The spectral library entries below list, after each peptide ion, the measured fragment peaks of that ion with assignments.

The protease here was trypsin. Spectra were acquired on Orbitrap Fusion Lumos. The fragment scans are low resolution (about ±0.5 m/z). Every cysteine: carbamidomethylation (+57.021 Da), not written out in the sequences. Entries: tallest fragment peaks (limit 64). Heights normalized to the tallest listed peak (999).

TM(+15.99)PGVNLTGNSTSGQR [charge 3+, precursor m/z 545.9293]
Mz=994.55 rel=99
Mz=937.49 rel=75
Mz=907.46 rel=369 assignment=y9
Mz=890.41 rel=171 assignment=y9-NH3
Mz=889.45 rel=87
Mz=840.40 rel=95
Mz=807.39 rel=157 assignment=y8 isotope
Mz=806.42 rel=999 assignment=y8
Mz=789.41 rel=324
Mz=788.40 rel=115
Mz=749.39 rel=340 assignment=y7
Mz=732.37 rel=78 assignment=y7-NH3
Mz=729.41 rel=256 assignment=b7
Mz=723.43 rel=152
Mz=711.39 rel=91 assignment=b7-H2O
Mz=694.48 rel=129 assignment=y14 2+
Mz=686.00 rel=190
Mz=685.35 rel=173
Mz=677.05 rel=238
Mz=636.35 rel=180 assignment=y6 isotope
Mz=635.36 rel=502 assignment=y6
Mz=617.31 rel=124
Mz=616.32 rel=601 assignment=b6
Mz=599.36 rel=135
Mz=598.38 rel=90 assignment=b6-H2O
Mz=582.40 rel=83
Mz=564.34 rel=78
Mz=552.32 rel=74
Mz=548.30 rel=505 assignment=y5
Mz=537.37 rel=238
Mz=536.64 rel=148
Mz=528.43 rel=120
Mz=502.31 rel=206 assignment=b5
Mz=481.36 rel=276
Mz=453.35 rel=107
Mz=447.31 rel=564 assignment=y4
Mz=445.55 rel=115
Mz=443.57 rel=215
Mz=436.43 rel=88
Mz=406.83 rel=193 assignment=b8-H2O 2+
Mz=403.19 rel=93 assignment=b4
Mz=398.15 rel=95
Mz=377.31 rel=80
Mz=369.27 rel=95
Mz=368.28 rel=529
Mz=365.29 rel=100
Mz=360.30 rel=250 assignment=y3
Mz=351.22 rel=97
Mz=340.31 rel=76
Mz=323.19 rel=77
Mz=300.28 rel=91
Mz=256.25 rel=75
Mz=254.15 rel=123
Mz=249.16 rel=572 assignment=b2
Mz=237.80 rel=102
Mz=228.26 rel=80
Mz=214.15 rel=515
Mz=201.17 rel=94
Mz=175.24 rel=170 assignment=y1
Mz=157.14 rel=203 assignment=y1-H2O
Mz=155.11 rel=205
Mz=151.13 rel=199
Mz=150.08 rel=145
Mz=129.15 rel=85
Posterior probability: 0.99

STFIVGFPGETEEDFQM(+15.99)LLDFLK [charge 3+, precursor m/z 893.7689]
Mz=1106.59 rel=100
Mz=1023.45 rel=120 assignment=y8 or b18 2+
Mz=964.78 rel=673 assignment=y16 2+
Mz=956.39 rel=101
Mz=955.52 rel=125
Mz=932.66 rel=312
Mz=923.66 rel=89
Mz=896.43 rel=122
Mz=831.41 rel=93 assignment=b8-H2O
Mz=759.25 rel=114
Mz=758.24 rel=303
Mz=752.47 rel=138 assignment=b7
Mz=749.40 rel=90 assignment=y6 isotope
Mz=748.47 rel=274 assignment=y6
Mz=724.39 rel=89 assignment=a7
Mz=689.29 rel=86
Mz=643.26 rel=196 assignment=y10 2+
Mz=635.38 rel=298 assignment=y5
Mz=603.24 rel=103
Mz=587.39 rel=119 assignment=b6-H2O
Mz=548.33 rel=122 assignment=b5
Mz=523.25 rel=131 assignment=y4 isotope
Mz=522.28 rel=466 assignment=y4
Mz=514.21 rel=171
Mz=512.30 rel=92 assignment=y8 2+
Mz=503.29 rel=127
Mz=496.31 rel=122
Mz=489.27 rel=115
Mz=488.29 rel=118
Mz=470.30 rel=85
Mz=450.22 rel=100 assignment=b4 isotope
Mz=449.22 rel=382 assignment=b4
Mz=431.23 rel=103 assignment=b4-H2O
Mz=421.22 rel=144 assignment=a4
Mz=417.16 rel=130
Mz=407.25 rel=273 assignment=y3
Mz=389.23 rel=132 assignment=y3-H2O
Mz=385.24 rel=199
Mz=376.23 rel=88
Mz=375.12 rel=106
Mz=367.21 rel=123
Mz=342.14 rel=91
Mz=336.13 rel=575 assignment=b3
Mz=319.16 rel=163
Mz=318.11 rel=807 assignment=b3-H2O or y5 2+
Mz=284.21 rel=329
Mz=276.15 rel=102
Mz=270.18 rel=139
Mz=263.08 rel=85
Mz=261.21 rel=267
Mz=260.16 rel=334 assignment=y2
Mz=259.08 rel=89
Mz=235.10 rel=102
Mz=233.24 rel=239
Mz=231.18 rel=90
Mz=213.16 rel=273
Mz=189.15 rel=86 assignment=b2
Mz=185.14 rel=310
Mz=171.19 rel=128
Mz=155.04 rel=113
Mz=147.07 rel=375 assignment=y1
Mz=130.06 rel=210 assignment=y1-NH3
Mz=129.12 rel=149 assignment=y1-H2O
Mz=120.11 rel=999 assignment=imm F
Posterior probability: 0.99

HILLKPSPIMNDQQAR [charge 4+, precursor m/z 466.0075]
Mz=793.26 rel=102
Mz=732.44 rel=115 assignment=y6 isotope
Mz=731.50 rel=999 assignment=y6
Mz=705.40 rel=101
Mz=680.32 rel=94 assignment=b12 2+
Mz=662.33 rel=133
Mz=618.41 rel=830
Mz=617.34 rel=185 assignment=y5
Mz=605.44 rel=95 assignment=b5
Mz=588.40 rel=127
Mz=587.38 rel=144
Mz=586.36 rel=108
Mz=574.41 rel=112
Mz=566.49 rel=93
Mz=565.69 rel=159
Mz=528.11 rel=99
Mz=517.34 rel=250
Mz=502.31 rel=255 assignment=y4
Mz=500.47 rel=422 assignment=b9 2+
Mz=491.44 rel=185
Mz=486.46 rel=476
Mz=485.30 rel=320 assignment=y4-NH3
Mz=477.37 rel=229 assignment=b4
Mz=468.22 rel=121
Mz=457.49 rel=89
Mz=449.30 rel=85
Mz=448.32 rel=127
Mz=446.25 rel=139
Mz=444.02 rel=209 assignment=b8 2+
Mz=438.25 rel=139
Mz=434.63 rel=123
Mz=408.49 rel=180
Mz=395.39 rel=440 assignment=b7 2+
Mz=386.38 rel=162
Mz=375.23 rel=145 assignment=y3 isotope
Mz=374.25 rel=609 assignment=y3
Mz=373.30 rel=120
Mz=367.27 rel=108
Mz=366.27 rel=95 assignment=y6 2+
Mz=364.31 rel=163 assignment=b3
Mz=357.28 rel=168 assignment=y3-NH3
Mz=355.24 rel=107
Mz=353.17 rel=136
Mz=351.95 rel=144 assignment=b6 2+
Mz=346.26 rel=193 assignment=b3-H2O
Mz=251.24 rel=503 assignment=b2
Mz=246.20 rel=506 assignment=y2
Mz=242.57 rel=95
Mz=223.19 rel=484 assignment=a2
Mz=215.18 rel=131
Mz=211.18 rel=119
Mz=201.15 rel=666
Mz=199.23 rel=116
Mz=197.19 rel=89
Mz=185.20 rel=104
Mz=183.23 rel=195
Mz=175.22 rel=338 assignment=y1
Mz=173.10 rel=614
Mz=155.12 rel=142
Mz=147.19 rel=126
Mz=130.26 rel=98
Mz=129.15 rel=223
Mz=110.18 rel=310 assignment=imm H
Mz=104.14 rel=203 assignment=imm M
Posterior probability: 0.99

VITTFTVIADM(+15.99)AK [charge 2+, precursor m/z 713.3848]
Mz=1213.72 rel=245 assignment=y11
Mz=1149.67 rel=178
Mz=1112.62 rel=140 assignment=y10
Mz=1057.64 rel=114
Mz=1048.56 rel=96
Mz=1011.56 rel=218 assignment=y9
Mz=988.66 rel=96
Mz=947.55 rel=129
Mz=944.58 rel=385
Mz=865.58 rel=117 assignment=y8 isotope
Mz=864.48 rel=413 assignment=y8
Mz=801.56 rel=84
Mz=800.52 rel=231
Mz=763.52 rel=209 assignment=y7
Mz=699.49 rel=101
Mz=695.53 rel=73
Mz=664.31 rel=435 assignment=y6
Mz=645.42 rel=71 assignment=b6-H2O
Mz=600.41 rel=187
Mz=589.43 rel=82
Mz=551.30 rel=248 assignment=y5
Mz=532.36 rel=106
Mz=487.30 rel=139
Mz=480.17 rel=189 assignment=y4
Mz=472.60 rel=96
Mz=469.29 rel=110
Mz=454.32 rel=80
Mz=433.32 rel=112
Mz=416.32 rel=109
Mz=415.30 rel=88 assignment=b4
Mz=397.25 rel=192 assignment=b4-H2O
Mz=383.28 rel=72
Mz=379.29 rel=110
Mz=369.30 rel=142
Mz=365.21 rel=143 assignment=y3
Mz=350.28 rel=91
Mz=341.27 rel=171
Mz=332.21 rel=133
Mz=330.24 rel=74
Mz=314.25 rel=171 assignment=b3
Mz=301.30 rel=82
Mz=300.26 rel=90
Mz=298.24 rel=75
Mz=296.26 rel=84 assignment=b3-H2O
Mz=288.18 rel=79
Mz=270.25 rel=202
Mz=256.23 rel=75
Mz=244.24 rel=103
Mz=226.24 rel=69
Mz=215.27 rel=88
Mz=213.29 rel=579 assignment=b2
Mz=203.24 rel=119
Mz=199.21 rel=76
Mz=197.23 rel=104
Mz=187.19 rel=101
Mz=186.18 rel=79
Mz=185.19 rel=999 assignment=a2
Mz=175.17 rel=193
Mz=169.18 rel=94
Mz=159.13 rel=86
Mz=157.20 rel=90
Mz=130.20 rel=87
Mz=129.19 rel=201 assignment=y1-H2O
Mz=120.19 rel=155 assignment=imm F
Posterior probability: 0.99